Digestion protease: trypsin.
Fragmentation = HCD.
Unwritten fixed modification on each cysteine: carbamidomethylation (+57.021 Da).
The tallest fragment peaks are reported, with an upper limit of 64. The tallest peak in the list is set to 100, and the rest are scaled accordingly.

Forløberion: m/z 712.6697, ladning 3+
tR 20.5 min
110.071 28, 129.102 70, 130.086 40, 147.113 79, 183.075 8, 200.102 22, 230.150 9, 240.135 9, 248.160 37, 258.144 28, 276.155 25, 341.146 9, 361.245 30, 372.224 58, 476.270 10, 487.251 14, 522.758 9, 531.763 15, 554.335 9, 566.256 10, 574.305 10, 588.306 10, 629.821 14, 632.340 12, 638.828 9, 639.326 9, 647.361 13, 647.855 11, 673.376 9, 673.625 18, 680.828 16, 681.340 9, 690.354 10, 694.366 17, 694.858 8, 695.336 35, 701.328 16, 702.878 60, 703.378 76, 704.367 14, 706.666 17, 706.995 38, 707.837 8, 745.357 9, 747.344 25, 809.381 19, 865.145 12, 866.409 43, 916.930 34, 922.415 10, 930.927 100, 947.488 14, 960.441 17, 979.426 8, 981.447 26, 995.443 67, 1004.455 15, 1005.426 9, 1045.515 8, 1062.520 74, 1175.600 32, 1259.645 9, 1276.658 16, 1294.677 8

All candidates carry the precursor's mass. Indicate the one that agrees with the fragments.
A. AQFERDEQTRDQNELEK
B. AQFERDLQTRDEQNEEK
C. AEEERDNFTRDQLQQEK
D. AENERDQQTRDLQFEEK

B, sequence AQFERDLQTRDEQNEEK.

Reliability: 99%
Assigned peaks: 129.102 -> y1-H2O, 130.086 -> y1-NH3, 147.113 -> y1, 183.075 -> b2-NH3, 200.102 -> b2, 258.144 -> y2-H2O, 276.155 -> y2, 566.256 -> y9-NH3++, 680.828 -> b11++, 695.336 -> y11++, 706.666 -> prec-H2O+++, 706.995 -> prec-NH3+++, 745.357 -> b12++, 747.344 -> b6, 809.381 -> b13++, 866.409 -> b14++, 922.415 -> b15-NH3++, 930.927 -> b15++, 960.441 -> y15-NH3++, 995.443 -> b16++